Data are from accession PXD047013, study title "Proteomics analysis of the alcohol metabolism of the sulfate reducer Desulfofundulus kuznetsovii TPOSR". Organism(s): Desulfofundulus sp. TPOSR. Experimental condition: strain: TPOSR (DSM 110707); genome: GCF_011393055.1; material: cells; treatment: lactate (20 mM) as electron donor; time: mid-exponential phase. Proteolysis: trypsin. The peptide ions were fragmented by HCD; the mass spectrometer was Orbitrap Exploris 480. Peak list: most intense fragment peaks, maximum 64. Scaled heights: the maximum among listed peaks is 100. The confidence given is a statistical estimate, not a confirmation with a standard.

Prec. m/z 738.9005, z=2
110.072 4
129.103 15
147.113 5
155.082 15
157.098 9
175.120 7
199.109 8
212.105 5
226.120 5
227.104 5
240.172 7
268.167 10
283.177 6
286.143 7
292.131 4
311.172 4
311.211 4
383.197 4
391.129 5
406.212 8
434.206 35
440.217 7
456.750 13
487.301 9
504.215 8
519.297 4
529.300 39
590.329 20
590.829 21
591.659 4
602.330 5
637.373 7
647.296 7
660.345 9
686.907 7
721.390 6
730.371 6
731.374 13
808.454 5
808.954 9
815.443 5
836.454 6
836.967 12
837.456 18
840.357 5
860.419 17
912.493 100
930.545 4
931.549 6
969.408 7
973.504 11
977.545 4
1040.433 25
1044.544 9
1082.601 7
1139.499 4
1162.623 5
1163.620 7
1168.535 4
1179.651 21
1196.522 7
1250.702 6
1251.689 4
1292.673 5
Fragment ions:
175.120 → y_1 +R
487.301 → y_5
602.330 → y_6 +D
815.443 → y_8 +NV
912.493 → y_9 +P
456.750 → y_9++
1082.601 → y_11 +GL
1179.651 → y_12 +P
590.329 → y_12++
1250.702 → y_13 +A
227.104 → b_2 +EP
1162.623 → y_12-NH3
434.206 → b_5-H2O
199.109 → a_2
226.120 → internal-APG
268.167 → internal-PGL
311.172 → internal-PNV
590.829 → y_12++ isotope
1163.620 → y_12-NH3 isotope
Peptide: EPAPGLPNVDVAAAR, 0.99
Mass error: +8.9 ppm | Matched intensity: 44% | Residues whose order the peaks leave open: E1-P2, G5-L6, N8-V9, V11-A14
Likely co-fragmented peptide: LGDM[+15.9949]ALEAMPGVEK (2+), giving y_1 147.113, b_3 286.143, b_5 504.215, y_5 529.300, y_6 660.345, y_7 731.374, y_8 860.419, y_9 973.504, y_10 1044.544